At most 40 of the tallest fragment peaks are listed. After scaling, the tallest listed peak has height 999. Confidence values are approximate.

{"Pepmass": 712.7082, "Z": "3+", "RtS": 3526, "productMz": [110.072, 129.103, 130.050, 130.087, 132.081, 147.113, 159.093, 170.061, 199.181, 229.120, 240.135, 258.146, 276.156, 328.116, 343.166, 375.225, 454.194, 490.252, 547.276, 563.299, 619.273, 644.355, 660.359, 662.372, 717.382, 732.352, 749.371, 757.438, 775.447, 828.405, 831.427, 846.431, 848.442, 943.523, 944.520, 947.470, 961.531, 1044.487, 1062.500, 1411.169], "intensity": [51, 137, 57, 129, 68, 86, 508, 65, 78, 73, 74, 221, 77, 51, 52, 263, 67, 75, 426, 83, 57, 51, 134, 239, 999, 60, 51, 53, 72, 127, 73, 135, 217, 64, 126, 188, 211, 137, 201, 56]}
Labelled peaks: 717.38 -> y7; 159.09 -> immonium W; 547.28 -> y5; 375.23 -> y3; 258.15 -> y2-H2O; 848.44 -> b7; 961.53 -> b8; 1062.50 -> y10; 947.47 -> y9; 129.10 -> y1-H2O; 1044.49 -> y10-H2O; 846.43 -> y8; 660.36 -> y6; 130.09 -> y1-NH3; 147.11 -> y1; 563.30 -> PNHTL internal; 276.16 -> y2; 490.25 -> y4; 831.43 -> b7-NH3; 229.12 -> LD internal; 943.52 -> b8-H2O; 732.35 -> b6-NH3; 749.37 -> b6; 110.07 -> immonium H
Best match: WPNHTLVLLDTEGLGDVEK
How sure: high
Modifications: none | Precursor mass error: +6.0 ppm | Bonds covered: 13 of 18 | Protein match: Guanylate-binding protein 5 (GBP5, Q96PP8) | Order not shown by the fragments: W1-L6

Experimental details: The material is from Homo sapiens. Frag. method: HCD.